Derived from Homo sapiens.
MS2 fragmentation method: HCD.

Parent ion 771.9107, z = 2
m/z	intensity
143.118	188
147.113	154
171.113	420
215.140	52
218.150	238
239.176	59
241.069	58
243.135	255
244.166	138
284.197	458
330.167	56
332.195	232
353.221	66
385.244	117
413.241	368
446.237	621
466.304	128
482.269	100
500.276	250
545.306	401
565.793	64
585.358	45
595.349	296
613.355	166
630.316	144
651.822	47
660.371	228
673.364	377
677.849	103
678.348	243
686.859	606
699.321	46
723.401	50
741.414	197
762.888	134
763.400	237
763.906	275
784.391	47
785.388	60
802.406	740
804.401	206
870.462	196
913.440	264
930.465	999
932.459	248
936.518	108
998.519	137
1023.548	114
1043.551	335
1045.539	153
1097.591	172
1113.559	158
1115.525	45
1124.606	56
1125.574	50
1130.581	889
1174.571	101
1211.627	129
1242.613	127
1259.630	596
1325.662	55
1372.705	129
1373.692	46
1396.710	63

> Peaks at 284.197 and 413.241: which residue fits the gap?
gap=129.044; residue=glutamate (E); residue mass=129.043

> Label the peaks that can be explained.
  143.118 a2+
  147.113 y1+
  171.113 b2+
  215.140 internal IE-CO
  218.150 y2+
  243.135 internal IE
  284.197 b3+
  330.167 internal IES
  332.195 y3+
  385.244 a4+
  413.241 b4+
  446.237 y4+
  500.276 b5+
  545.306 y5+
  565.793 y10++
  585.358 a6+
  595.349 b6-H2O+
  613.355 b6+
  630.316 y11++
  673.364 y6+
  677.849 y12-H2O++
  678.348 y12-NH3++
  686.859 y12++
  723.401 b7-H2O+
  741.414 b7+
  763.400 precursor-NH3++
  763.906 precursor-NH3++ M+1
  784.391 y7-H2O+
  785.388 y7-NH3+
  802.406 y7+
  870.462 b8+
  913.440 y8-NH3+
  930.465 y8+
  998.519 b9+
  1043.551 y9+
  1097.591 b10+
  1113.559 y10-NH3+
  1130.581 y10+
  1211.627 b11+
  1259.630 y11+
  1325.662 b12+
  1372.705 y12+
  1396.710 b13+

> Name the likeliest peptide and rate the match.
AVIESLQEQVNNAK (prob. 99%)

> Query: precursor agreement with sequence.
We calculate m/z 771.9097, so the error is +1.2 ppm.